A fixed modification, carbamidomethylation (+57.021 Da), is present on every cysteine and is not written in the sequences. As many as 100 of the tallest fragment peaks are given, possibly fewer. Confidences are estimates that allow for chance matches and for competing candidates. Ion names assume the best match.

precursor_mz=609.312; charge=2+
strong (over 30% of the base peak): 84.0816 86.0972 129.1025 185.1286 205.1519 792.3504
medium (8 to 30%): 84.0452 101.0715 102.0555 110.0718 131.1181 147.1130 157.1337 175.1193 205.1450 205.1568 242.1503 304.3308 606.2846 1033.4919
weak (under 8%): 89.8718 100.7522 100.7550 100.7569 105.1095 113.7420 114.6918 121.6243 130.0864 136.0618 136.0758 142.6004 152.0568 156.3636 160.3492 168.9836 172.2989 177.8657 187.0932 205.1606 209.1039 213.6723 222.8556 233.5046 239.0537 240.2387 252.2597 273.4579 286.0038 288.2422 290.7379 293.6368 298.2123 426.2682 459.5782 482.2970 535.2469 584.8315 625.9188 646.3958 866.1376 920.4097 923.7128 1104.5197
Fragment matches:
ion	m/z
y1	175.12
y5	535.25
y6	606.28
y8	792.35
y9	920.41
y10	1033.49
y11	1104.52
b2	185.13
b3	298.21
b4	426.27
a2	157.13
immonium E-H2O	84.05
immonium L/I	86.10
immonium Q	101.07
immonium E	102.06
Potential peptides: {"IALQGEAGESSR": "99%"}
Modifications: none | Chemical formula: C49H84N16O20 | Intensity explained: 42% | Bond coverage: 7 of 11 | Stretches of unproven order: G5-E6, G8-S11

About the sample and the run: The protein sample was treated with trypsin for digestion. The mass spectrometer used for acquisition was Q Exactive.